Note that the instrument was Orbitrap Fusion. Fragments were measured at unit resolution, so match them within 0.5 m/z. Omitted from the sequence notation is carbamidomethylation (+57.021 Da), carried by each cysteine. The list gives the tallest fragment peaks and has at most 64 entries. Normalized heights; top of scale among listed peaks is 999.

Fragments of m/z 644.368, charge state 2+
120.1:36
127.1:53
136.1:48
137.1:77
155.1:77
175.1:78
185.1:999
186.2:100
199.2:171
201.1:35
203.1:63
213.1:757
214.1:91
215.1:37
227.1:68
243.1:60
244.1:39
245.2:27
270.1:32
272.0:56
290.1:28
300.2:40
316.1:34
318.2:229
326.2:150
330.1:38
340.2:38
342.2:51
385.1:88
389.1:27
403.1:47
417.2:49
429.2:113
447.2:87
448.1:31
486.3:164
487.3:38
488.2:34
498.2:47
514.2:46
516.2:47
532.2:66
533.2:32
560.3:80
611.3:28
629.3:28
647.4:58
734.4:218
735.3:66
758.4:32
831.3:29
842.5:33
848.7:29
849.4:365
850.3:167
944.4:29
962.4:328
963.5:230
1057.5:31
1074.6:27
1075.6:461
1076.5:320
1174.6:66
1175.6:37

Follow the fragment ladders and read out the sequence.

Converting the precursor at m/z 644.368 (2+) to neutral mass gives 1286.721 Da.

y series (read from the C-terminus; start 19.018, water plus a proton):
y? 155.1: +136.1 = an unread stretch
y? 318.2: +163.1 = Y
y? 447.2: +129.0 = E
y? 560.3: +113.1 = L/I
y? 647.4: +87.1 = S
y? 734.4: +87.0 = S
y? 849.4: +115.0 = D
y? 962.4: +113.0 = L/I
y? 1075.6: +113.2 = L/I
y? 1174.6: +99.0 = V
Difference between MH+ and the last y ion: 113.1 = L/I

Series: b; read from: N-terminus; start: a proton (1.007):
b2 213.1: +212.1 = possibly D + P, or L/I + V
b3 326.2: +113.1 = L/I

The steps fix LVLLDSSLEY{136.1}, where a mass stands for residues that they leave open. Any L could be I.

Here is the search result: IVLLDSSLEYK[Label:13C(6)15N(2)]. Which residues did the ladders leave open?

K[Label:13C(6)15N(2)] accounts for the 136.1 gap (calc. 136.109).
Peptide mass: 1286.721 Da (calculated).

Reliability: 99%
Ion assignments: y1 at 155.1; y2 at 318.2; y3 at 447.2; y4 at 560.3; y5 at 647.4; y6 at 734.4; y7 at 849.4; y8 at 962.4; y9 at 1075.6; y10 at 1174.6; b2 at 213.1; b3 at 326.2; y1-H2O at 137.1; y2-H2O at 300.2; y3-H2O at 429.2; y5-H2O at 629.3; y7-H2O at 831.3; y8-H2O at 944.4; y9-H2O at 1057.5; a2 at 185.1; imm Y at 136.1; y3 isotope at 448.1; y6 isotope at 735.3; y7 isotope at 850.3; y8 isotope at 963.5; y9 isotope at 1076.5; y10 isotope at 1175.6